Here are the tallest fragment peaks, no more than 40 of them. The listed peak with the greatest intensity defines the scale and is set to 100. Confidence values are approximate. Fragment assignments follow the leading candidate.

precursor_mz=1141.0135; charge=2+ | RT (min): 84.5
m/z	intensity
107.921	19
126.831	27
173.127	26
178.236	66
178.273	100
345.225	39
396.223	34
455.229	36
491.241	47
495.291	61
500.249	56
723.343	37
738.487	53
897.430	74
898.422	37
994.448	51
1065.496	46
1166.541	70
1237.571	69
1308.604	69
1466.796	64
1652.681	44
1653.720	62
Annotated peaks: 1166.541 = y11, 1237.571 = y12, 1308.604 = y13, 500.249 = b5, 994.448 = y9, 491.241 = y4, 1065.496 = y10, 723.343 = y6, 173.127 = a2
First choice: SINNAEADSAAATAAAETMTQDK
P(correct): 90%
Formula: C90H149N27O40S; Calculated monoisotopic mass: 2280.0176 Da; Precursor mass error: -2.3 ppm; Explained intensity: 40%; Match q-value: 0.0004; Observed mass: 2280.012 Da; Stretches of unproven order: S1-A5, E6-A10, A15-E17, T18-M19, T20-K23

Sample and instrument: Sample conditions: organism: Saccharomyces cerevisiae. Digestion of the proteins employed trypsin. For these spectra the fragmentation method was HCD.